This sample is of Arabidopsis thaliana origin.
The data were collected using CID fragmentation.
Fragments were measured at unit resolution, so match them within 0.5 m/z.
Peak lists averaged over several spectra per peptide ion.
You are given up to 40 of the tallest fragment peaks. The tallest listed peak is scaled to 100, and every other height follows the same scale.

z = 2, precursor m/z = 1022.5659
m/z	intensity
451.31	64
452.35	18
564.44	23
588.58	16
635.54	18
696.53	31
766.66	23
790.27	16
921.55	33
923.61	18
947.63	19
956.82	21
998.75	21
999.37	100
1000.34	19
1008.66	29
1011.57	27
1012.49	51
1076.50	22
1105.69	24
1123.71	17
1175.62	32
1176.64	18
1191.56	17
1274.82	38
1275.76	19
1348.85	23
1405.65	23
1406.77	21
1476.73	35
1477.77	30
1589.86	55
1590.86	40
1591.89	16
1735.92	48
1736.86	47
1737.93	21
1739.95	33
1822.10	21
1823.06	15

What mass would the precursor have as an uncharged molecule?
2043.117 Da, i.e. (m/z − 1.00728) × 2.

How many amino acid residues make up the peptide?
Length: 12 residues.

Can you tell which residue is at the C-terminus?
Lysine, written K.

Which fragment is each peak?
451.31 = y1; 452.35 = b1; 564.44 = y2-H2O; 696.53 = b3; 921.55 = y5; 923.61 = b5; 1008.66 = y6; 1105.69 = b7-H2O; 1123.71 = b7; 1348.85 = y9

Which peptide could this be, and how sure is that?
(+304.21)-FEDLNLSPELMK(+304.21) (prob. 98%)